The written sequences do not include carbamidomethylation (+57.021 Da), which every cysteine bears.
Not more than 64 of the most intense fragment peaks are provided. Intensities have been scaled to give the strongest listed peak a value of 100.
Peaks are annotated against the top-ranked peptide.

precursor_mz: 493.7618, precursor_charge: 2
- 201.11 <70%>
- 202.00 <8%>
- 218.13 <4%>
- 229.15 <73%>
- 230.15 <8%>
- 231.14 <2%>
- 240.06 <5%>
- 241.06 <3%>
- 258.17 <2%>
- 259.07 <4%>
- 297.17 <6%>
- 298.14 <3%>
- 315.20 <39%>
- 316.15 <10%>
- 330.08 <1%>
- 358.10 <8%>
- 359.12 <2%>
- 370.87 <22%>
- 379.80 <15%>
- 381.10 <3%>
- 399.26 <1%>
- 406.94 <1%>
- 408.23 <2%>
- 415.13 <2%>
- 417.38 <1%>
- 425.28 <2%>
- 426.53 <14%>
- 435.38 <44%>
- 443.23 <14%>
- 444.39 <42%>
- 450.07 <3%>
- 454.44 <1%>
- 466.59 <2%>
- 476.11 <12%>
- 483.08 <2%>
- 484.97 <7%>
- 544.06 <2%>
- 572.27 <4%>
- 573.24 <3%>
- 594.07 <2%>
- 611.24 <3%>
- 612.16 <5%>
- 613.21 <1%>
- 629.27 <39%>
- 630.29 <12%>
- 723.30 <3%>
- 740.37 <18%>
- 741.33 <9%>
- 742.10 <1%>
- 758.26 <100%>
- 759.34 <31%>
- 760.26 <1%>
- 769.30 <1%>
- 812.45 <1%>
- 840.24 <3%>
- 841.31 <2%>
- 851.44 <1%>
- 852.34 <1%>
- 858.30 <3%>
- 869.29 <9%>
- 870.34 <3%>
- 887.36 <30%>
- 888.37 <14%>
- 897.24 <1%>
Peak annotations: 201.11 = a2, 218.13 = y2, 229.15 = b2, 297.17 = y3-H2O, 315.20 = y3, 358.10 = b3, 359.12 = b3 iso1, 370.87 = y7-H2O 2+, 379.80 = y7 2+, 415.13 = b4, 425.28 = y4-H2O, 443.23 = y4, 444.39 = y8 2+, 544.06 = b5, 572.27 = y5, 611.24 = y6-H2O, 629.27 = y6, 630.29 = y6 iso1, 740.37 = y7-H2O, 758.26 = y7, 759.34 = y7 iso1, 769.30 = b7, 840.24 = b8, 841.31 = b8 iso1, 869.29 = y8-H2O, 887.36 = y8, 888.37 = y8 iso1
Potential peptides:
- VEEGEKPAK 99%
PTMs: none | Elemental formula: C42H71N11O16 | Calculated mass: 985.5080 Da | Precursor error: +1.0 ppm | Cleavages seen: 8 of 8 | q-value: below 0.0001 | Taxon: Bacillus subtilis | Precursor neutral mass: 985.509 Da

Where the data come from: The analysed material came from Bacillus subtilis subsp. subtilis NCIB 3610 = ATCC 6051 = DSM 10. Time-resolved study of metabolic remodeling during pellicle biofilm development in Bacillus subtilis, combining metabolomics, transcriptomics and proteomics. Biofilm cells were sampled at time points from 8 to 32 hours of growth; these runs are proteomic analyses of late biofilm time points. Sample conditions: strain: NCIB 3610; material: pellicle biofilm cells; time: 28 h. Proteins were subjected to digestion with trypsin. Dissociation method: HCD. Low-resolution MS/MS; allow 0.5 m/z on fragment masses.